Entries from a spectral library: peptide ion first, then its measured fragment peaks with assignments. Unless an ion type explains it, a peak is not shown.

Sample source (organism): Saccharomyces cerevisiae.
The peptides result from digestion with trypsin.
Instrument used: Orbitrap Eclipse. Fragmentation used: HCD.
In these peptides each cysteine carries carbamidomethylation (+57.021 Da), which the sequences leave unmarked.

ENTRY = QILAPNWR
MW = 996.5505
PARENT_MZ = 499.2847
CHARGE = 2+
Mass;int;label
159.09;0.07;imm. W
175.12;0.23;y1+
214.16;0.38;a2+
224.14;0.16;b2-H2O+
242.15;0.10;b2+
286.65;0.16;y4++
337.22;0.07;b3-H2O+
338.21;0.21;b3-NH3+
343.19;0.06;y2-H2O+
361.20;0.23;y2+
490.28;0.25;precursor-H2O++
555.27;0.11;y4-NH3+
572.30;0.91;y4+
643.33;0.47;y5+
756.42;1.00;y6+
Estimated confidence: 99%

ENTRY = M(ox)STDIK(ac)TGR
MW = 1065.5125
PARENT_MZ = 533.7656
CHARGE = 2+
Mass;int;label
112.09;0.11;imm. R-NH3
126.09;0.48;imm. K(ac)-NH3
158.09;0.21;y1-NH3+
171.08;0.43;b2-CH4SO+
175.12;1.00;y1+
207.08;0.18;a2+
232.14;0.17;y2+
235.08;0.91;b2+
333.19;0.28;y3+
503.29;0.53;y4+
616.38;0.34;y5+
731.41;0.41;y6+
919.49;0.24;y8+
Estimated confidence: 99%

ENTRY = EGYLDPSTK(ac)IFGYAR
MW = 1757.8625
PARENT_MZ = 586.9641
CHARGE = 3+
Mass;int;label
157.10;0.03;PS-CO internal
167.08;0.03;PS-H2O internal
169.06;0.04;b2-H2O+
175.12;0.10;y1+
185.09;0.05;PS internal
187.07;0.04;b2+
229.12;0.03;LD internal
229.13;0.03;y2-NH3+
246.16;0.06;y2+
254.15;0.03;TK(ac)-H2O internal
272.16;0.06;TK(ac) internal
307.16;0.04;y5++
332.12;0.05;b3-H2O+
350.14;0.08;b3+
368.16;0.02;FGY internal
392.18;0.04;YLD internal
409.22;0.07;y3+
445.21;0.06;b4-H2O+
449.21;0.02;y4-NH3+
456.25;0.09;PSTK(ac) internal
466.24;0.57;y4+
499.28;0.02;y8++
560.24;0.10;b5-H2O+
569.33;0.04;PSTK(ac)I internal
578.25;0.12;b5+
591.32;0.13;y10++
596.28;0.03;y5-NH3+
613.31;1.00;y5+
726.39;0.51;y6+
744.32;0.03;b7-H2O+
762.33;0.02;b7+
845.37;0.05;b8-H2O+
863.39;0.06;b8+
896.50;0.20;y7+
997.55;0.12;y8+
1015.47;0.04;b9-H2O+
1033.48;0.09;b9+
1084.58;0.08;y9+
1181.64;0.03;y10+
Estimated confidence: 99%